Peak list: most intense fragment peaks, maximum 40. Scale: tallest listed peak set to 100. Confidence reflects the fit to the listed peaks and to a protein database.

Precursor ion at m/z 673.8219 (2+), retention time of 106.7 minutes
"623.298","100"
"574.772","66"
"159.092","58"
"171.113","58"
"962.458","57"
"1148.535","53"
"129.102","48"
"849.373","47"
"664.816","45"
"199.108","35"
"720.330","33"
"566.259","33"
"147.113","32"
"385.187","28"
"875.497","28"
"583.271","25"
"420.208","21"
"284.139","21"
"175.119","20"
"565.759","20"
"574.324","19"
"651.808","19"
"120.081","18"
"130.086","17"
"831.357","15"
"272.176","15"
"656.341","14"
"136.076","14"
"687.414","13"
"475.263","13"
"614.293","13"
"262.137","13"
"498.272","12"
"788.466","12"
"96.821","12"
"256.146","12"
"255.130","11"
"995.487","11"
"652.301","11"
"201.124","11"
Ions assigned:
- 147.113: y(1) +K
- 262.137: y(2) +D
- 420.208: y(4) +GT
- 583.271: y(5) +Y
- 720.330: y(6) +H
- 849.373: y(7) +E
- 962.458: y(8) +L
- 1148.535: y(9) +W
- 574.772: y(9)++
- 623.298: y(10)++ +P
- 199.108: b(2) +TP
- 385.187: b(3) +W
- 498.272: b(4) +L
- 129.102: y(1)-H2O
- 130.086: y(1)-NH3
- 831.357: y(7)-H2O
- 566.259: y(9)-NH3++
- 614.293: y(10)-H2O++
- 171.113: a(2)
- 664.816: p-H2O++
- 256.146: PW-CO internal
- 284.139: PW internal
- 136.076: immonium Y
- 159.092: immonium W
Proposed peptide: TPWLEHYGTDK
Est. probability: 99%
Modifications: none | Elemental formula: C62H87N15O19 | Calculated mass: 1345.6303 Da | Precursor error: -0.8 ppm | Share of listed intensity explained: 77% | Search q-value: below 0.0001

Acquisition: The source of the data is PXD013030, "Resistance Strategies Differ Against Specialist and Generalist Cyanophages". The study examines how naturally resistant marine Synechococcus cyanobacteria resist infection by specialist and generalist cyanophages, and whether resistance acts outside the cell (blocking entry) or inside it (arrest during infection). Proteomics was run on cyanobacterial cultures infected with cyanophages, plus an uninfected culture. Recorded for this sample: organism: Synechococcus; treatment: uninfected. The peptides come from proteins digested with trypsin. Instrument = Q Exactive; fragmentation = HCD.